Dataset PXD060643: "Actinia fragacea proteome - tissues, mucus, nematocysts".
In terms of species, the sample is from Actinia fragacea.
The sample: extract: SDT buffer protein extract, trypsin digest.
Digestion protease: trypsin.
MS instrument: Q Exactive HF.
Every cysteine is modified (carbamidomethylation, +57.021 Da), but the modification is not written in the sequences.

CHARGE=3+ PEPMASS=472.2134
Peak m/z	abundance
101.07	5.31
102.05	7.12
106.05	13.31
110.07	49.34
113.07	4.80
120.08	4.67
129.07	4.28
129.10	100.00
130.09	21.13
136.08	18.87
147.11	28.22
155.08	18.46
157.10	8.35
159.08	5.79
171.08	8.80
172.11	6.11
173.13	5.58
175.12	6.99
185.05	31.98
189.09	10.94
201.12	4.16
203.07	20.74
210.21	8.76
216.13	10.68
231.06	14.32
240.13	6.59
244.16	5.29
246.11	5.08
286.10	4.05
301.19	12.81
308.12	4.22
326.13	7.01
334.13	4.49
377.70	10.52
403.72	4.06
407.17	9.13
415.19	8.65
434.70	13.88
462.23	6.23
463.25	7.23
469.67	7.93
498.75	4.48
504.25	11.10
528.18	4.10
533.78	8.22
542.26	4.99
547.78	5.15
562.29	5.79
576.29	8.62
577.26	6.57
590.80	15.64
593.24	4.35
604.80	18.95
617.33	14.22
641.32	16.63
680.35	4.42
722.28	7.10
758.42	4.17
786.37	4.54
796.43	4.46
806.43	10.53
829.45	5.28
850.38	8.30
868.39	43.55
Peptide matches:
#1 DDTSKPGHDWEK - 99%
Elemental formula: C60H87N17O23 | Precursor error: +1.6 ppm | Share of listed intensity explained: 46% | Bond coverage: 7 of 11 | Protein: Clathrin light chain (LOC116291956, A0A6P8HQW3) | Location: 154-165 | Observed mass: 1413.618 Da
Matched peaks:
147.11	y1
462.23	y3
577.26	y4
868.39	y7
434.70	y7(2+)
498.75	y8(2+)
542.26	y9(2+)
231.06	b2
129.10	y1-18
130.09	y1-17
850.38	y7-18
203.07	a2
407.17	internal PGHD
593.24	internal PGHDW
722.28	internal PGHDWE
102.05	E immonium
110.07	H immonium